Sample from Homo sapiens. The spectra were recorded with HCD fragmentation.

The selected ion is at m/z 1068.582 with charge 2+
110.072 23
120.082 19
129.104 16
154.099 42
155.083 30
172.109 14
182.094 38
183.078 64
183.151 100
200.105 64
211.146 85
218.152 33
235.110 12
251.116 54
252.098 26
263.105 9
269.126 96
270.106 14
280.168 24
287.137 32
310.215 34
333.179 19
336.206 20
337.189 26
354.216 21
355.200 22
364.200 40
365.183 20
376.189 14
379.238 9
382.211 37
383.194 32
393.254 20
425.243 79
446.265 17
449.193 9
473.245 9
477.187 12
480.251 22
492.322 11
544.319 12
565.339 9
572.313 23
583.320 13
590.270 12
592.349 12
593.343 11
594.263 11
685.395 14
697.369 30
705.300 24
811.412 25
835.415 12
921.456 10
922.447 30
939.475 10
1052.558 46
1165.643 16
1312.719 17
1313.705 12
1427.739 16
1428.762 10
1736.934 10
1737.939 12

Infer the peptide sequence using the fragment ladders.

The 2+ precursor ion, m/z 1068.582, has neutral mass 2135.149 Da.

Reading the y ions from the C-terminus, with water plus a proton (19.018) as the start:
y2 218.152: +199.134 = a gap, perhaps A + K
y3 333.179: +115.027 = D
y4 446.265: +113.086 = L/I
y5 583.320: +137.055 = H
y ion 697.369: +114.049 = tentatively N, or G + G
y ion 811.412: +114.043 = N
y ion 939.475: +128.063 = Q
y ion 1052.558: +113.083 = L/I
y ion 1165.643: +113.085 = L/I
y ion 1312.719: +147.076 = F
y ion 1427.739: +115.020 = D
y ion 1736.934: +309.195 = an open gap
Going from the last y ion to the whole peptide (MH+): 399.22 = an open gap

b ions: N-terminus first, starting mass one proton (1.007):
b2 200.105: +199.098 = a gap, perhaps A + Q
b3 287.137: +87.032 = S

Given the precursor mass, the b ion at 287.137 and the y ion at 1736.934 break bonds that are 113.09 apart: L/I

From these steps alone: [199.098 Da]SL[309.195 Da]DFLLQN[114.049 Da]HLD[199.134 Da]. L = Leu or Ile.

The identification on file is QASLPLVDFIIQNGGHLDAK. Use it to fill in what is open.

The gap of 199.098 is QA, calculated 199.096.
The gap of 309.195 is PLV, calculated 309.205.
The gap of 114.049 is GG, calculated 114.043.
The gap of 199.134 is AK, calculated 199.132.
Whole peptide: calculated 2135.138 Da, measured 2135.149.

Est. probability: 0.99
Peak annotations:
110.072: H immonium
120.082: F immonium
129.104: y1-H2O
172.109: a2
182.094: b2-H2O
183.078: b2-NH3
183.151: internal LP-CO
200.105: b2
211.146: internal LP
218.152: y2
235.110: internal DF-CO
263.105: internal DF
269.126: b3-H2O
287.137: b3
310.215: internal PLV
333.179: y3
376.189: internal DFI
382.211: b4-H2O
383.194: b4-NH3
425.243: internal PLVD
446.265: y4
480.251: b5-NH3
572.313: internal PLVDF
583.320: y5
592.349: b6-H2O
685.395: internal PLVDFI
697.369: y7
811.412: y8
921.456: y9-H2O
922.447: y9-NH3
939.475: y9
1052.558: y10
1165.643: y11
1312.719: y12
1427.739: y13
1736.934: y16
1737.939: y16 M+1